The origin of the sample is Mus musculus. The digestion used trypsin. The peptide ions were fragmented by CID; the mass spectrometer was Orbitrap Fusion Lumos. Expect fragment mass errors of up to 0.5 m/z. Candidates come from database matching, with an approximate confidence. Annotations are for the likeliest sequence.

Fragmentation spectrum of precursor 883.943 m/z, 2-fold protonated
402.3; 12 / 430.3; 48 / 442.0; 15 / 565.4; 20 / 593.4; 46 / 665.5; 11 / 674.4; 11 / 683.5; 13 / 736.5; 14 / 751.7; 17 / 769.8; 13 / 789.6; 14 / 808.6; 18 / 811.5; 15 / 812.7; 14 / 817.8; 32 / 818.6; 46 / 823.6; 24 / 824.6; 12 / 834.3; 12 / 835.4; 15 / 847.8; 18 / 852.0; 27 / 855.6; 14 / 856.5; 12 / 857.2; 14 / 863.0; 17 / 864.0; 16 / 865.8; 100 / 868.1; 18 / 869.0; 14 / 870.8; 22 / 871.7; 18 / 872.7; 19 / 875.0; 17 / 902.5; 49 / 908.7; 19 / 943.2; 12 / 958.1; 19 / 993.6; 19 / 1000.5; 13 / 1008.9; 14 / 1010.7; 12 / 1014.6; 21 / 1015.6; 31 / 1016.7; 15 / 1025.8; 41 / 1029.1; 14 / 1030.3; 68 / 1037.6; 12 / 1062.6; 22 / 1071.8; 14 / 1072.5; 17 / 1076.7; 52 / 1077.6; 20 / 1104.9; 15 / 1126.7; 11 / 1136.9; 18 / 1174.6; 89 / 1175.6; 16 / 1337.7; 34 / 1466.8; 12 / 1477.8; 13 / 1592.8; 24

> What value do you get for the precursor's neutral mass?
That works out to 1765.871 Da: (m/z − 1.00728) × 2.

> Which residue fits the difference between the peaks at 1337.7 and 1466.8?
The peaks are 129.1 apart, matching glutamate (E) with residue mass 129.0.

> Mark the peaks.
y9 = 1077.6, y10 = 1174.6, y11 = 1337.7, y12 = 1466.8, b2 = 430.3, b3 = 593.4, b6 = 902.5, b7 = 1015.6, b11 = 1477.8, b12 = 1592.8, a2 = 402.3, a3 = 565.4, prec-H2O²⁺ = 875.0, b7 iso1 = 1016.7, y10 iso1 = 1175.6

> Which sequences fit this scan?
[TMT6plex]-AEYPPDLFSVEDR
Posterior probability: 0.99
Other contenders: -

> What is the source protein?
Sodium/potassium/calcium exchanger 1 (Slc24a1, Q91WD8), residues 405 to 417.

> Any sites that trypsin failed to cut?
None present.